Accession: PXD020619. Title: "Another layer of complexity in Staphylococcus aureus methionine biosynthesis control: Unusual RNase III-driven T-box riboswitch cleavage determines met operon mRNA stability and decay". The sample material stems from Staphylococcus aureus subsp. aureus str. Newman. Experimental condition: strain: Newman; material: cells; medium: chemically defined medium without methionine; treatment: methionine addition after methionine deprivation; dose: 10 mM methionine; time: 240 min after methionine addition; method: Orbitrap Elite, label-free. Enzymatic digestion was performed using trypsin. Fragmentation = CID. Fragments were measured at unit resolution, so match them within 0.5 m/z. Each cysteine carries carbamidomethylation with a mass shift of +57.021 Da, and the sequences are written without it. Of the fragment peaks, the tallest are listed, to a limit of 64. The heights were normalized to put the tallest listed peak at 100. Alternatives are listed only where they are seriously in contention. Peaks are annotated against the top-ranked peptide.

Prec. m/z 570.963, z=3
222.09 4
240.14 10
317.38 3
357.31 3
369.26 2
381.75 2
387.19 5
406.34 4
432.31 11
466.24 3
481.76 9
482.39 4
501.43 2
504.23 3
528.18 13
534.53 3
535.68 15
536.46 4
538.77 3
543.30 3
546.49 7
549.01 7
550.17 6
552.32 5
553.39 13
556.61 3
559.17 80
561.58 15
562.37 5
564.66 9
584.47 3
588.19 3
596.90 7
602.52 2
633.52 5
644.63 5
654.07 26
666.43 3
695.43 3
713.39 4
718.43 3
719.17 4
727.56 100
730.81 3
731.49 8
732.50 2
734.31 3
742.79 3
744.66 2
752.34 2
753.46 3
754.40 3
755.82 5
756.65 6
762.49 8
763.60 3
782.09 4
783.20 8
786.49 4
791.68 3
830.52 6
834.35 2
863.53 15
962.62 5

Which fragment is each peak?
y12++ (727.56) | y11++ (654.07) | y7+ (863.53) | y13+++ (528.18) | y7++ (432.31) | b2-H2O+ (240.14) | y8++ (481.76) | b13++ or y13-NH3++ (783.20) | y6+ (762.49) | y9++ (546.49) | b3-H2O+ (387.19) | y8+ (962.62) | y5+ (633.52) | y3+ (406.34) | y6+ isotope (763.60)

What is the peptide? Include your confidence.
EKFNTEVTENLMKK - confident

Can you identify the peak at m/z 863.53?
The signal at m/z 863.53 corresponds to y7+, namely the last 7 residues (TENLMKK), charge 1+.

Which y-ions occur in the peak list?
y3, y5, y6, y7, y8, y9, y11, y12 and y13.